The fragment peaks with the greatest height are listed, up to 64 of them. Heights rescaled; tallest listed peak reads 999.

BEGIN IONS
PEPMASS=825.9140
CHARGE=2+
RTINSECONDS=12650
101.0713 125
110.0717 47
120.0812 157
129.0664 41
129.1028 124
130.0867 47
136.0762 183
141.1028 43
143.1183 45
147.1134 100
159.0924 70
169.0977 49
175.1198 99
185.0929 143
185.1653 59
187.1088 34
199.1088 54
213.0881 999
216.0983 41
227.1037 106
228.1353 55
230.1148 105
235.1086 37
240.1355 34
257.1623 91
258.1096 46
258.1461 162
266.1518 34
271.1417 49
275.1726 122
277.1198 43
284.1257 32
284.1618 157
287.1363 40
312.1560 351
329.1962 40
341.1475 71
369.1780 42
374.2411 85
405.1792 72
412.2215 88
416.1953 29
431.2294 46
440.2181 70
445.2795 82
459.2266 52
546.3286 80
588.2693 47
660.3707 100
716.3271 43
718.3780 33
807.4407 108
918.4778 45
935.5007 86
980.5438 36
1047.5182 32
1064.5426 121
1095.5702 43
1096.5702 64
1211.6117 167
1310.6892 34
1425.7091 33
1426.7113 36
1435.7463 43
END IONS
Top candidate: GAPDVFEQFNTAVQK (near certain)
Formula: C74H111N19O24 | Calculated mass: 1649.8049 Da | Bond coverage: 13 of 14 | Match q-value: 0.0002 | Neutral mass: 1649.813 Da | Order not shown by the fragments: G1-A2
Peaks accounted for: 147.1134 -> y1, 275.1726 -> y2, 374.2411 -> y3, 445.2795 -> y4, 546.3286 -> y5, 660.3707 -> y6, 807.4407 -> y7, 935.5007 -> y8, 1064.5426 -> y9, 1211.6117 -> y10, 1310.6892 -> y11, 1425.7091 -> y12, 129.0664 -> b2, 341.1475 -> b4, 440.2181 -> b5, 716.3271 -> b7, 129.1028 -> y1-H2O, 130.0867 -> y1-NH3, 257.1623 -> y2-H2O, 258.1461 -> y2-NH3, 918.4778 -> y8-NH3, 1047.5182 -> y9-NH3, 101.0713 -> a2, 412.2215 -> a5, 284.1257 -> internal APD, 287.1363 -> internal NTA, 312.1560 -> internal PDV, 405.1792 -> internal FEQ, 459.2266 -> internal PDVF, 588.2693 -> internal PDVFE, 120.0812 -> immonium F, 1426.7113 -> y12 isotope

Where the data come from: Experimental condition: organism: human gut metagenome; material: feces; clinical group: healthy. Digestion: trypsin. MS instrument: orbitrap | fragmentation: HCD.